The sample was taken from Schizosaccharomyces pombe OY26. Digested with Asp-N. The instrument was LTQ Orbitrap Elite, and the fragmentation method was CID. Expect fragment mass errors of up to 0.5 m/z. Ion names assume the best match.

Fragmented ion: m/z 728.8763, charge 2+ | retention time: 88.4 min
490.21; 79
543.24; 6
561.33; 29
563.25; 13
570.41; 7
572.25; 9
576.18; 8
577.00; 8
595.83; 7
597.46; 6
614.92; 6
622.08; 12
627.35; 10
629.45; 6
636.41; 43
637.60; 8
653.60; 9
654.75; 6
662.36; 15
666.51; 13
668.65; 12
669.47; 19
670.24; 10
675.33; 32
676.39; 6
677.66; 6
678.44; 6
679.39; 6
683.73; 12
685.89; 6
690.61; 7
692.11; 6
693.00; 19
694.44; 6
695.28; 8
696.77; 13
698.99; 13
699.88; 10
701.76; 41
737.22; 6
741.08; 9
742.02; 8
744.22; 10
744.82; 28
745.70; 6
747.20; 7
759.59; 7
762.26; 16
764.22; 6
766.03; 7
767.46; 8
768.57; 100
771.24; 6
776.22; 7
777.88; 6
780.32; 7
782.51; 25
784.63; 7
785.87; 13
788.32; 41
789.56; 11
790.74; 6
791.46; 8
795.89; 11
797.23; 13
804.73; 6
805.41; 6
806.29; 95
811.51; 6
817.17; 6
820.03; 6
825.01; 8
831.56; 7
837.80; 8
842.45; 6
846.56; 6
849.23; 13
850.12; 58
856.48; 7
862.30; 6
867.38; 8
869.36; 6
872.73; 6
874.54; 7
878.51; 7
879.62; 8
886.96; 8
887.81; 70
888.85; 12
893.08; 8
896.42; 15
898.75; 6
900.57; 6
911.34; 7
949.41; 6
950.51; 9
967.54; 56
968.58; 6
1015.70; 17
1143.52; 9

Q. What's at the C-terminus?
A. Lysine [K].

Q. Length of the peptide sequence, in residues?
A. It has 13 residues.

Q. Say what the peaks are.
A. 490.21 (y4) | 561.33 (y5 +A) | 675.33 (y6 +N) | 788.32 (y7 +L) | 887.81 (y8 +V) | 1015.70 (y9 +Q) | 1143.52 (y10 +Q) | 622.08 (y11++ +V) | 570.41 (b5) | 669.47 (b6 +V) | 782.51 (b7 +L) | 896.42 (b8 +N) | 967.54 (b9 +A) | 878.51 (b8-H2O) | 950.51 (b9-NH3) | 676.39 (y6 isotope) | 888.85 (y8 isotope) | 968.58 (b9 isotope)

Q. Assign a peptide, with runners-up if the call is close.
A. DVVQQVLNAPMDK
Assignment confidence: almost certain

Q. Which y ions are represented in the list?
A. y4, y5, y6, y7, y8, y9, y10 and y11.

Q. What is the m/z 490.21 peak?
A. The signal at m/z 490.21 is annotated y4: the last 4 residues (PMDK), charge 1+.

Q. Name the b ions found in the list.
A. b5, b6, b7, b8 and b9.

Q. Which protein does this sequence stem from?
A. Extragenic suppressor of kinetochore protein 1 (ekc1, O74511), residues 548 to 560.